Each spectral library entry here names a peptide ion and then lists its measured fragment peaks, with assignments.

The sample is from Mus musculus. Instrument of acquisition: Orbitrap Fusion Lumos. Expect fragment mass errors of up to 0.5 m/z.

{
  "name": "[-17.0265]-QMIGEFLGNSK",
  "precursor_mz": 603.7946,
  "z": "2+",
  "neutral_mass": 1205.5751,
  "masses": [120.2,129.1,130.1,136.1,147.1,159.1,167.1,170.1,171.1,175.2,185.1,187.1,199.2,201.1,213.1,215.0,216.2,217.1,229.2,233.2,234.2,243.1,244.1,258.2,259.1,261.2,275.1,277.2,283.1,285.2,300.2,328.1,331.2,334.1,342.3,344.3,348.2,352.1,356.1,370.2,387.2,388.1,389.2,405.2,406.2,410.0,413.1,415.2,459.2,483.3,501.2,518.2,519.2,524.3,542.3,559.2,586.3,665.3,666.2,794.3,833.3,834.4,851.4,852.3],
  "heights": [0.17,0.42,0.30,0.21,0.23,0.20,0.21,0.13,0.21,0.21,0.13,0.65,0.20,0.28,0.12,0.22,0.17,0.19,0.16,0.21,0.45,0.13,0.16,0.14,0.25,0.19,0.12,0.14,0.12,0.14,0.36,0.33,0.21,0.21,0.14,0.14,0.20,0.11,0.45,0.23,0.13,0.24,0.14,1.00,0.17,0.23,0.28,0.12,0.13,0.11,0.20,0.46,0.24,0.11,0.12,0.12,0.13,0.58,0.27,0.18,0.16,0.12,0.51,0.23],
  "ion": ["","y(1)-H2O","","","y(1)","","","","","","","","","","","a(2)","","y(2)-NH3","","","y(2)","b(2)","","","","","","","","","","a(3)","","","","","y(3)","","b(3)","","","y(4)-NH3","","y(4)","y(4) iso1","","b(4)","","","","y(5)-NH3","y(5)","","b(5)-H2O","b(5)","","","y(6)","y(6) iso1","y(7)","y(8)-H2O","","y(8)","y(8) iso1"]
}
Confidence: confident

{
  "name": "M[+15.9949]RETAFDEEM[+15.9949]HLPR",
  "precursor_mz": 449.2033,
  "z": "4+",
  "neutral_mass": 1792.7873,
  "masses": [120.2,124.1,129.1,130.1,136.1,175.2,191.1,195.1,199.2,213.0,217.2,221.2,223.1,227.0,239.5,240.3,244.9,254.2,255.1,258.5,261.9,263.1,267.4,272.2,273.2,294.6,303.2,304.1,326.2,334.1,358.8,367.7,369.2,374.1,385.2,391.2,419.3,423.3,426.2,427.4,433.2,435.2,442.2,452.2,464.3,469.4,470.2,489.8,497.3,506.3,513.2,516.2,521.4,522.3,523.2,534.2,541.2,577.2,578.3,605.3,606.3,628.3,670.3,734.5],
  "heights": [0.44,0.13,0.16,0.15,0.14,0.53,0.13,0.11,0.13,0.22,0.37,0.17,0.15,0.18,0.11,0.15,0.34,0.13,0.15,0.12,0.22,0.19,0.16,1.00,0.16,0.14,0.12,0.15,0.14,0.13,0.12,0.15,0.23,0.21,0.46,0.12,0.13,0.20,0.13,0.14,0.21,0.13,0.27,0.20,0.11,0.17,0.29,0.35,0.13,0.12,0.29,0.16,0.17,0.60,0.19,0.30,0.13,0.22,0.17,0.67,0.28,0.19,0.12,0.20],
  "ion": ["immonium F","","","","","y(1)","","","","","b(3)^2","","","","","","","y(2)-H2O","y(2)-NH3","","","","","y(2)","","","b(5)^2","b(2)","","","","","","","y(3)","","","","","","b(3)","","","","y(7)^2","","","b(8)-H2O^2","","","","b(4)-H2O","","y(4)","y(4) iso1","b(4)","","","","b(5)","b(5) iso1","","",""]
}
Confidence: confident